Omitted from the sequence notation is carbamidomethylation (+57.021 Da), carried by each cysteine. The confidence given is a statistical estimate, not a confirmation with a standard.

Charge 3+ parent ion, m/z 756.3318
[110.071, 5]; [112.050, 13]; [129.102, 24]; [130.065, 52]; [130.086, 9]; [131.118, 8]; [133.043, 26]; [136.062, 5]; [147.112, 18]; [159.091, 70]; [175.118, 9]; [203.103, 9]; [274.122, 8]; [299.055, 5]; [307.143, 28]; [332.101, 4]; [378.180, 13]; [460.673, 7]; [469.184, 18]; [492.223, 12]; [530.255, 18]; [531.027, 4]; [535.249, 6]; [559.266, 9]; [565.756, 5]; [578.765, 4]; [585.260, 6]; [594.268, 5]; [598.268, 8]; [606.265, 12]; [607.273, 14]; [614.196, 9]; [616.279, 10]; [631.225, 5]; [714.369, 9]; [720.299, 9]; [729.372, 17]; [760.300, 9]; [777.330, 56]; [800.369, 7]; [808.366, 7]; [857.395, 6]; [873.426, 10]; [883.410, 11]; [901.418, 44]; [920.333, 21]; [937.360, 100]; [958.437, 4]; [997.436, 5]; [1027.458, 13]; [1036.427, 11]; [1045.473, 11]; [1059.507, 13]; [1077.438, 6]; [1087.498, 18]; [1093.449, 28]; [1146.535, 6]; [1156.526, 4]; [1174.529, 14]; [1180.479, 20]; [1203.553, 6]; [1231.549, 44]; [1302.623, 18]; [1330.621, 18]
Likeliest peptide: LCERPSGTWSGVCGNNNACK
Match confidence: 0.99
PTMs: only the fixed ones | Monoisotopic mass: 2265.9678 Da | Intensity explained: 76% | Backbone bonds with an ion: 15 of 19 | Order not shown by the fragments: E3-R4, P5-G7, G14-N15
Ions assigned: 129.102 [y1-H2O], 130.086 [y1-NH3], 133.043 [imm. C(cam)], 147.112 [y1], 159.091 [imm. W], 274.122 [b2], 307.143 [y2], 332.101 [int(CGN)], 378.180 [y3], 460.673 [y8-NH3++], 469.184 [y8++], 492.223 [y4], 535.249 [b9-H2O++], 559.266 [b4], 578.765 [b10-H2O++], 606.265 [y5], 607.273 [b11-H2O++], 616.279 [b11++], 760.300 [y7-NH3], 777.330 [y7], 800.369 [b7], 873.426 [a8], 883.410 [b8-H2O], 901.418 [b8], 920.333 [y8-NH3], 937.360 [y8], 997.436 [y18++], 1036.427 [y9], 1059.507 [a9], 1077.438 [y19++], 1087.498 [b9], 1093.449 [y10], 1146.535 [a10], 1156.526 [b10-H2O], 1174.529 [b10], 1180.479 [y11], 1203.553 [a11], 1231.549 [b11], 1302.623 [a12], 1330.621 [b12]

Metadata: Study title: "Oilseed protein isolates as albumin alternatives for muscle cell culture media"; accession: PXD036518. The sample: organism: Brassica napus; material: rapeseed protein isolate; extract: alkaline extraction, acid precipitation, soluble at pH 7.2, ultrafiltration 3 kDa. Protease: trypsin. Fragment spectra were generated by HCD and measured on Orbitrap Exploris 480.